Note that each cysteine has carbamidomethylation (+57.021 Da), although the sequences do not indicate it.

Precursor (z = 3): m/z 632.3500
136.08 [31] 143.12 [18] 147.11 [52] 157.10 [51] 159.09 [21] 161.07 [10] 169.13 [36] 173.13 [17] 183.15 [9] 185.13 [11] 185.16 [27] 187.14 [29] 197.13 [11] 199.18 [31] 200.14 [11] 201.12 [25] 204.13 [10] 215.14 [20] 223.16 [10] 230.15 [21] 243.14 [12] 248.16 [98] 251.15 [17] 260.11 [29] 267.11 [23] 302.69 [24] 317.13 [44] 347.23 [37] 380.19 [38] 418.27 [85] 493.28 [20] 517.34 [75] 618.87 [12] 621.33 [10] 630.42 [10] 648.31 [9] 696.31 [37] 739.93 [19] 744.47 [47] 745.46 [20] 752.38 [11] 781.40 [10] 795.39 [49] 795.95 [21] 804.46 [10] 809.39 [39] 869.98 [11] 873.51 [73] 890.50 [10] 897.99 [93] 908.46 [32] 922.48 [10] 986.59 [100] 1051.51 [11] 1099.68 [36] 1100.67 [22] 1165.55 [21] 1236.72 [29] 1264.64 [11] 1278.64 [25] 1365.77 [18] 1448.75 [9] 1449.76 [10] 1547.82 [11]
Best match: VGMQIEHIIENIVAVTK selected as M+1 (90%)
PTMs: none
Theoretical neutral mass: 1893.0394 Da
Explained intensity: 67%
From protein: Ribosomal L1 domain-containing protein 1 (RSL1D1, O76021)
Measured neutral mass: 1894.028 Da (M+1 peak)
Ions assigned: 147.11: y1 | 157.10: b2 | 201.12: y4-NH3++ | 215.14: int(IE-CO) | 223.16: int(HI-CO) | 230.15: y2-H2O | 243.14: int(IE) | 248.16: y2 | 251.15: int(HI) | 260.11: int(MQ) | 267.11: int(EH) | 317.13: int(GMQ) | 347.23: y3 | 380.19: int(IEH) | 418.27: y4 | 493.28: int(IEHI) | 517.34: y5 | 618.87: y11++ | 630.42: y6 | 739.93: y13++ | 744.47: y7 | 795.39: b7 | 873.51: y8 | 897.99: y16++ | 908.46: b8 | 986.59: y9 | 1099.68: y10 | 1236.72: y11 | 1264.64: b11 | 1365.77: y12 | 1547.82: b14

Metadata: Source species: Homo sapiens. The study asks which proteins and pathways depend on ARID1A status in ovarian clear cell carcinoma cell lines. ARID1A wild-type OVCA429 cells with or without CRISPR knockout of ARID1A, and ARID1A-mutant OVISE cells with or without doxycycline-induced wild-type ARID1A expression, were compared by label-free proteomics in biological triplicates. Conditions of this sample: strain: OVISE; material: cultured cells; genotype: ARID1A mutant with tet-inducible wild-type ARID1A; treatment: vehicle (DMSO); time: 96 h; medium: RPMI 1640 with 10% fetal calf serum. The data were collected using HCD fragmentation.